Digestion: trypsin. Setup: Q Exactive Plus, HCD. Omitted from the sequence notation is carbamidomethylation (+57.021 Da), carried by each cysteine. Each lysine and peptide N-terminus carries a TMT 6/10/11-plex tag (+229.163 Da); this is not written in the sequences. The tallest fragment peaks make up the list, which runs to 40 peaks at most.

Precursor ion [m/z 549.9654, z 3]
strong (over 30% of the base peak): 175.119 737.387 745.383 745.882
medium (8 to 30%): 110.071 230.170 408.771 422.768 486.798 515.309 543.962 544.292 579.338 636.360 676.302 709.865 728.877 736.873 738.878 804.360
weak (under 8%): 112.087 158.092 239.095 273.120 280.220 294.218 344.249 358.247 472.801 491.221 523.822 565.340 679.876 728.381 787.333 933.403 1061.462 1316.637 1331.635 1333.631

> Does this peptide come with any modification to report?
The answer is no.

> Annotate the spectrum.
175.119 -> y1 +R, 491.221 -> y4 +NSD, 676.302 -> y6 +GQ, 804.360 -> y7 +Q, 933.403 -> y8 +E, 1061.462 -> y9 +Q, 294.218 -> b1 2+ +K, 358.247 -> b2 2+ +Q, 422.768 -> b3 2+ +E, 486.798 -> b4 2+ +Q, 515.309 -> b5 2+ +G, 579.338 -> b6 2+ +Q, 636.360 -> b7 2+ +N, 679.876 -> b8 2+ +S, 737.387 -> b9 2+ +D, 158.092 -> y1-NH3, 273.120 -> y2-NH3, 787.333 -> y7-NH3, 728.381 -> b9-H2O 2+, 728.877 -> b9-NH3 2+, 543.962 -> parent-H2O 3+, 544.292 -> parent-NH3 3+, 112.087 -> immonium R-NH3, 230.170 -> cleaved tag

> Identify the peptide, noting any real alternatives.
KQEQGQNSDR
ID confidence: very strong, 99%

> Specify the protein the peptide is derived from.
pyridoxal kinase (CTHT_0061020, G0SF71, Chaetomium thermophilum), residues 261 to 270.

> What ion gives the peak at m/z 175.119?
The peak at m/z 175.119 is assigned to y1, which represents the last residue (R), charge 1+.

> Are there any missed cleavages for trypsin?
1; cleavage was missed after K1.

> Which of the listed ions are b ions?
b1, b2, b3, b4, b5, b6, b7, b8 and b9.